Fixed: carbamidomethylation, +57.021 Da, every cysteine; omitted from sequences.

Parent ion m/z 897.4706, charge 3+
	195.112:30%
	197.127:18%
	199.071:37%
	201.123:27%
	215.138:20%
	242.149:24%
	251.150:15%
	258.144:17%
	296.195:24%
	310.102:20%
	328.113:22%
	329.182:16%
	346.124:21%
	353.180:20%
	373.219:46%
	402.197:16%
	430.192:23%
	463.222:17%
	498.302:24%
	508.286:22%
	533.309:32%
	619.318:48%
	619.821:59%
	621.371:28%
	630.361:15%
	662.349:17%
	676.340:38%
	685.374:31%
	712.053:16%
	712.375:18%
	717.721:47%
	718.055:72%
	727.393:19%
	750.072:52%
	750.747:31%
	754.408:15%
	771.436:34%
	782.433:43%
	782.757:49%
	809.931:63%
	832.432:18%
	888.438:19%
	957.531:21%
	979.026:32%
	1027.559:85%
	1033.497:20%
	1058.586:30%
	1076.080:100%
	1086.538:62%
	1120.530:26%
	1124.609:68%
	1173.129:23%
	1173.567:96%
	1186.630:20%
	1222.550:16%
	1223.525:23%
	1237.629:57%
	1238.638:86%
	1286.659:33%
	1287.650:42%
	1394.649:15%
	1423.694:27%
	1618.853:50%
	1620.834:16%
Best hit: [Acetyl]-SSEPPPPPLQPPTHQTSVGLLDTPR
Probability: 90%
Elemental formula: C119H188N32O39
Mass error: +7.0 ppm
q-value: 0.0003
Protein: Calcium-regulated heat stable protein 1 (Carhsp1, Q9CR86)
Location: 2-26
Peaks accounted for:
	195.112:30% ?
	197.127:18% ?
	199.071:37% b2-18
	201.123:27% ?
	215.138:20% ?
	242.149:24% ?
	251.150:15% ?
	258.144:17% ?
	296.195:24% ?
	310.102:20% ?
	328.113:22% b3-18
	329.182:16% ?
	346.124:21% b3
	353.180:20% ?
	373.219:46% y3
	402.197:16% ?
	430.192:23% ?
	463.222:17% ?
	498.302:24% ?
	508.286:22% ?
	533.309:32% internal PPPLQ
	619.318:48% ?
	619.821:59% ?
	621.371:28% ?
	630.361:15% internal PPPPLQ
	662.349:17% y12^2
	676.340:38% ?
	685.374:31% ?
	712.053:16% ?
	712.375:18% ?
	717.721:47% ?
	718.055:72% ?
	727.393:19% ?
	750.072:52% ?
	750.747:31% ?
	754.408:15% y7-17
	771.436:34% y7
	782.433:43% ?
	782.757:49% ?
	809.931:63% y15^2
	832.432:18% ?
	888.438:19% ?
	957.531:21% y9
	979.026:32% y18^2
	1027.559:85% y19^2
	1033.497:20% ?
	1058.586:30% y10
	1076.080:100% y20^2
	1086.538:62% ?
	1120.530:26% ?
	1124.609:68% y21^2
	1173.129:23% y22^2
	1173.567:96% ?
	1186.630:20% y11
	1222.550:16% ?
	1223.525:23% ?
	1237.629:57% ?
	1238.638:86% ?
	1286.659:33% ?
	1287.650:42% ?
	1394.649:15% ?
	1423.694:27% ?
	1618.853:50% y15
	1620.834:16% ?

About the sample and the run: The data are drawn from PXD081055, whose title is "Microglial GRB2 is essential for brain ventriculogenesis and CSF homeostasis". The sample was taken from Mus musculus. Sample details: material: whole brain; genotype: microglia-specific Grb2 knockout (Cx3cr1-Cre Grb2 fl/fl); health: hydrocephalus. Enzyme used for proteolysis: trypsin. How were the spectra acquired? On Q Exactive Plus, using HCD.